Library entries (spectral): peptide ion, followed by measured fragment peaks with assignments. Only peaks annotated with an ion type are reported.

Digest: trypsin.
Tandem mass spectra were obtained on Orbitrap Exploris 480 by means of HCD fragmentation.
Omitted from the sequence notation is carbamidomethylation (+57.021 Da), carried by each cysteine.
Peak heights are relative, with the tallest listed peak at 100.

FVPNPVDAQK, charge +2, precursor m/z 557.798
'120.081','56' (imm(F));
'129.102','62' (y1-H2O);
'130.086','18' (y1-NH3);
'147.113','49' (y1);
'219.149','55' (a2);
'247.144','9' (b2);
'346.209','10' (y3);
'434.729','23' (y8 2+);
'461.235','15' (y4);
'511.251','8' (PVDAQ internal);
'657.356','100' (y6);
'771.398','19' (y7);
'868.452','39' (y8)
Match confidence: 99%

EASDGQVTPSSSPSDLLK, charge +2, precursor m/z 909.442
'147.113','5' (y1);
'173.092','5' (a2);
'183.077','5' (b2-H2O);
'186.088','8' (GQ internal);
'201.087','5' (b2);
'203.066','5' (SD internal);
'260.087','6' (SDG internal);
'260.197','5' (y2);
'270.108','6' (b3-H2O);
'301.114','9' (DGQ internal);
'385.136','8' (b4-H2O);
'388.146','8' (SDGQ internal);
'442.153','8' (b5-H2O);
'570.214','10' (b6-H2O);
'588.226','12' (b6);
'669.283','9' (b7-H2O);
'672.393','24' (y6);
'687.292','7' (b7);
'770.332','6' (b8-H2O);
'846.458','8' (y8);
'933.488','8' (y9);
'1012.528','7' (y10-H2O);
'1030.542','100' (y10);
'1131.589','58' (y11);
'1230.657','22' (y12)
Match confidence: 99%